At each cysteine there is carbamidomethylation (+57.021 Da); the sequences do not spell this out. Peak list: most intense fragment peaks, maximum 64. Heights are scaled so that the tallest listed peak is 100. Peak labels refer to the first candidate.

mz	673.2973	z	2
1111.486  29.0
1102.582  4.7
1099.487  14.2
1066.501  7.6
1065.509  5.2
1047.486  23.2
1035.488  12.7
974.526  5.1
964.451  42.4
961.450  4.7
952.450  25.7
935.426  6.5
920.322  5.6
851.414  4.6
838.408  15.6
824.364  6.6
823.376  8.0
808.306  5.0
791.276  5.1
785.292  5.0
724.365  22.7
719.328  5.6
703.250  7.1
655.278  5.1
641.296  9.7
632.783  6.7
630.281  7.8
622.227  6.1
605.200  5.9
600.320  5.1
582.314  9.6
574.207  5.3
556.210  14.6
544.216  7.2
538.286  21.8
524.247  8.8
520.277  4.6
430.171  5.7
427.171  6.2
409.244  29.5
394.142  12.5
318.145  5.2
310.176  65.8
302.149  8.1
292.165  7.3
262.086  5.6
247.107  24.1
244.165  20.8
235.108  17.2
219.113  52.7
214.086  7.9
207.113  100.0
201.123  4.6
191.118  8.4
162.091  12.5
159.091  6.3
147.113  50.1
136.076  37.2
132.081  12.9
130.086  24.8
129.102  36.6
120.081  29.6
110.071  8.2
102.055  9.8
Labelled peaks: -
ID: no peptide assigned
Neutral mass: 1344.580 Da

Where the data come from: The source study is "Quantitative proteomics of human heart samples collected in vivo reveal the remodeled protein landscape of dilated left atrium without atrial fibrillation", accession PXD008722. The sample was obtained from Homo sapiens. Recorded for this sample: material: right atrium biopsy; clinical group: mitral valve regurgitation; fraction: 1. Proteolytic enzyme: trypsin. MS/MS on Q Exactive, fragmentation by HCD.